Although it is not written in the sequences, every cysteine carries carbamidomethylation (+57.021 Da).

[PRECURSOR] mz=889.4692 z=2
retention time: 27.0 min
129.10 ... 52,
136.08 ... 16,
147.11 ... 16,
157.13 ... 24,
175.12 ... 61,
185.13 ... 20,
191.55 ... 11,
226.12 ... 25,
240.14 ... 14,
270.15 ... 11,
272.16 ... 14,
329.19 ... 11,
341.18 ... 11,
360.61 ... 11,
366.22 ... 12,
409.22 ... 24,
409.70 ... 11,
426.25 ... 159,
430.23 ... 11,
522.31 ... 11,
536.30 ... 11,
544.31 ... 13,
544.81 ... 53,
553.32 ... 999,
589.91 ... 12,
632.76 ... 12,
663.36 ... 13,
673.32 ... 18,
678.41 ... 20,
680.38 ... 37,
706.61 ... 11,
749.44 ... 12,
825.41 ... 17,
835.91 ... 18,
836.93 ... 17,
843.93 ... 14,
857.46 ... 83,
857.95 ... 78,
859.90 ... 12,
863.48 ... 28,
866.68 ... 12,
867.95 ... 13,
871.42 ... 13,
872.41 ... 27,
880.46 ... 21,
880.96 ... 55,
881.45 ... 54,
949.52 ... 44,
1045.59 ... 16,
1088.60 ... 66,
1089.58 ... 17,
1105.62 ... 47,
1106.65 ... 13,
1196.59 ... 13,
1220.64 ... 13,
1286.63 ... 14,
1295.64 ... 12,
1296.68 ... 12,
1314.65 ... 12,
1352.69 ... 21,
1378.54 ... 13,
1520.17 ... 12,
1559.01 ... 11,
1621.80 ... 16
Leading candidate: ALSSAQDPQNALRPPGR, very high
PTMs: none
Elemental formula: C74H124N26O25
Calculated monoisotopic mass: 1776.9231 Da
Bonds covered: 9 of 16
Measured neutral mass: 1776.924 Da
Matched peaks:
157.13 a2
175.12 y1
185.13 b2
226.12 internal PQ
272.16 b3
329.19 y3
341.18 b4-H2O
409.22 y4-NH3
426.25 y4
430.23 b5
544.81 y10-NH3++
553.32 y10++
673.32 b7
678.41 y6-NH3
680.38 internal PQNALR
749.44 y7-NH3
863.48 y8-NH3
880.46 precursor-H2O++
880.96 precursor-NH3++
1088.60 y10-NH3
1105.62 y10
1196.59 b12
1220.64 y11
1352.69 b13

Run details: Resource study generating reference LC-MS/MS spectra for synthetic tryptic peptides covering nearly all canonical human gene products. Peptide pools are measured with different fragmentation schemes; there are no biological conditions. The sample: run type: standard. For these spectra the fragmentation method was HCD. Origin: chemical peptide synthesis.